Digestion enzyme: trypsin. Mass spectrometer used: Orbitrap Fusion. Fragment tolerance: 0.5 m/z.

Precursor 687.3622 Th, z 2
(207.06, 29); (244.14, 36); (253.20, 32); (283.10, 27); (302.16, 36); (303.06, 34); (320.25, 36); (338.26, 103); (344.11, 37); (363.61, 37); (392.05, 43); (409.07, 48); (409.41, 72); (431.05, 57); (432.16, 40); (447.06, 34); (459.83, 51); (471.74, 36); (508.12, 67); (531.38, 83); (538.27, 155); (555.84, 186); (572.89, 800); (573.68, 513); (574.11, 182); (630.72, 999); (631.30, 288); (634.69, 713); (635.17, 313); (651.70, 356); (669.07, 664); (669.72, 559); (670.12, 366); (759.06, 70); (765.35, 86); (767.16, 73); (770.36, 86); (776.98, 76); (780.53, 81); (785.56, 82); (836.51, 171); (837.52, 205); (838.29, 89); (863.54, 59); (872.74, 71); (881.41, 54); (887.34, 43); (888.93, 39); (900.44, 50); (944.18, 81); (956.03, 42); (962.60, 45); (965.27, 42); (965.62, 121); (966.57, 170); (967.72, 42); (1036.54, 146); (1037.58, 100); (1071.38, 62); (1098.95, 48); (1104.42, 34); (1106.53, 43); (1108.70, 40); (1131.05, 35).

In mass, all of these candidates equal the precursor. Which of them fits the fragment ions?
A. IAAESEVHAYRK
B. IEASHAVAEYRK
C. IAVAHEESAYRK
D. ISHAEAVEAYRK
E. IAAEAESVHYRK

(D)

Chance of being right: 99%
Identified fragments: {"320.25": "b_3-H2O", "338.26": "b_3", "409.41": "b_4", "538.27": "b_5", "630.72": "y_11++", "765.35": "y_6", "836.51": "y_7", "837.52": "b_8", "965.62": "y_8", "1036.54": "y_9", "1037.58": "y_9 isotope"}